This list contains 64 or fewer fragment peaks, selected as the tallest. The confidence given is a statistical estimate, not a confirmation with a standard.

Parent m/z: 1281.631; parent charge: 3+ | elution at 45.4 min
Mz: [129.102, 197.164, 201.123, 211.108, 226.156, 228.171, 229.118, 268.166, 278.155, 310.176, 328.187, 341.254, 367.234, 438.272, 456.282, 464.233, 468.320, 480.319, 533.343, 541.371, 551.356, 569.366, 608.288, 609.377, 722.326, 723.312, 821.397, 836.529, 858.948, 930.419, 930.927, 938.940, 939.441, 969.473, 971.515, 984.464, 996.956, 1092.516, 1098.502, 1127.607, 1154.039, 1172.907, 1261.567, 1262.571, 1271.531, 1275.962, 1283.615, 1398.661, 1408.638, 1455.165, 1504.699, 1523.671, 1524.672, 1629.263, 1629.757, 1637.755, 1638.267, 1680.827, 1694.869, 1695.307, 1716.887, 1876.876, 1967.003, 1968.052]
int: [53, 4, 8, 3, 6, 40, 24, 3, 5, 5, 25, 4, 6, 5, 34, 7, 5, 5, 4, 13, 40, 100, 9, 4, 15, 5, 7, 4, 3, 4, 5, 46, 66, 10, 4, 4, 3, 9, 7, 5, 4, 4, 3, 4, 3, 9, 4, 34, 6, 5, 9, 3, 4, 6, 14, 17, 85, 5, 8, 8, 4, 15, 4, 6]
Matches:
- EVVKIPGIVLENMDTNVDPKQDFYNYVNGSWMK [0.99]
Formula: C173H264N42O53S2
Explained intensity: 73%
Bond coverage: 16 of 32
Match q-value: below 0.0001
Annotated peaks: 129.102: y1-H2O, 201.123: a2, 211.108: b2-H2O, 226.156: internal-PK, 228.171: internal-VK, 229.118: b2, 268.166: internal-IPG, 278.155: y2, 310.176: b3-H2O, 328.187: b3, 341.254: internal-VKI, 367.234: internal-PGIV, 438.272: b4-H2O, 456.282: b4, 464.233: y3, 480.319: internal-PGIVL, 541.371: a5, 551.356: b5-H2O, 569.366: b5, 608.288: y5, 722.326: y6, 821.397: y7, 836.529: b8, 930.419: y15-NH3^2, 930.927: y15-NH3^2 M+1, 938.940: y15^2, 939.441: y15^2 M+1, 984.464: y8, 1098.502: y9, 1261.567: y10, 1262.571: y10 M+1, 1275.962: parent-NH3^3, 1408.638: y11, 1523.671: y12, 1524.672: y12 M+1, 1629.263: y28-NH3^2, 1629.757: y28-NH3^2 M+1, 1637.755: y28^2, 1876.876: y15, 1967.003: b18

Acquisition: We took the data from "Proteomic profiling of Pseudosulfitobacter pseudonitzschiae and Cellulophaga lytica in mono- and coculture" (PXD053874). Organisms in this study: Cellulophaga lytica and Pseudosulfitobacter pseudonitzschiae. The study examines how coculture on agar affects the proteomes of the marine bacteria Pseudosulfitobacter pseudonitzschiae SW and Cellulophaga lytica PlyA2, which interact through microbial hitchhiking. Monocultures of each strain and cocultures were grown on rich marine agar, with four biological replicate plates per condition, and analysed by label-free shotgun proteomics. Experimental condition: material: cells from agar colonies; medium: RMAR agar (1.2% agar). The sample was digested using trypsin. Spectra from Orbitrap Exploris 480, fragmentation method HCD.